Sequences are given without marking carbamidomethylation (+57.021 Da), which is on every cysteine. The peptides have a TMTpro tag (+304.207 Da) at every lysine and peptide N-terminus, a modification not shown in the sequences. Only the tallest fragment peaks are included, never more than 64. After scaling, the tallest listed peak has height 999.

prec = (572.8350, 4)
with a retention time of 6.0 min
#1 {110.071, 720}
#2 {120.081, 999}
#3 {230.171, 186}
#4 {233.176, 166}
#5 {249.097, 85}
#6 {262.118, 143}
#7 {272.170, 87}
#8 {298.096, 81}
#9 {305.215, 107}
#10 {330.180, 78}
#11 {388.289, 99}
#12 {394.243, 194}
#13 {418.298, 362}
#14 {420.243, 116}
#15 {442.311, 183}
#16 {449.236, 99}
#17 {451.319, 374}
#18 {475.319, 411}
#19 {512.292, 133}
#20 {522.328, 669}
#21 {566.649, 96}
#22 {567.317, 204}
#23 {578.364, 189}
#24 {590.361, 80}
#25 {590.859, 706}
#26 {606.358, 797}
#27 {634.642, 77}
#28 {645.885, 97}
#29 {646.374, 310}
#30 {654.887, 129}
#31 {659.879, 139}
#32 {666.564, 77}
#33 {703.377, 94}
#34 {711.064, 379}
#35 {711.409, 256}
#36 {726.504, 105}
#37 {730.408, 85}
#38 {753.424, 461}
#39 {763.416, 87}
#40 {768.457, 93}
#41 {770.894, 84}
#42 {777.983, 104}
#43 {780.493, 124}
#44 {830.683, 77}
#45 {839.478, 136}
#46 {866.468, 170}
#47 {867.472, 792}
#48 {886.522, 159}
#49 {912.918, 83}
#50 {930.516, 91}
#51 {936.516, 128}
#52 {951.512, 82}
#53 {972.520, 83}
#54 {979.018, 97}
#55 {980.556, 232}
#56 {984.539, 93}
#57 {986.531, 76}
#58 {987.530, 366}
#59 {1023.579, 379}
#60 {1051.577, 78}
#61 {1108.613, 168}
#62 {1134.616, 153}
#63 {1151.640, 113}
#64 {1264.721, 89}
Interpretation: LGMFNIQHCKK
ID confidence: 99%
Mods: only the fixed ones
Calculated monoisotopic mass: 2287.3115 Da
Error: -0.3 ppm
Intensity explained: 60%
Cleavages seen: 10 of 10
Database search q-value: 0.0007
Protein: Alpha-1-antitrypsin (SERPINA1, P01009)
Position in protein: 248-258
Precursor neutral mass: 2287.311 Da
Fragment assignments: immonium H = 110.07, immonium F = 120.08, internal FN = 262.12, internal HC = 298.10, whole tag = 305.22, y4^3 = 394.24, b1 = 418.30, y2^2 = 442.31, y1 = 451.32, b2 = 475.32, y3^2 = 522.33, a3 = 578.36, y4^2 = 590.86, b3 = 606.36, y5-NH3^2 = 646.37, y5^2 = 654.89, b4 = 753.42, y7^2 = 768.46, a5 = 839.48, b5 = 867.47, b6 = 980.56, b7 = 1108.61

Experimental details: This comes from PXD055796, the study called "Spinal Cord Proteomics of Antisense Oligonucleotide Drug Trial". Sampled organism(s): Homo sapiens. Sample details: run type: fraction series; material: spinal cord tissue; extract: high-pH reversed-phase peptide fraction; fraction: 56. The proteins had been digested by trypsin. Measured on Orbitrap Astral (HCD).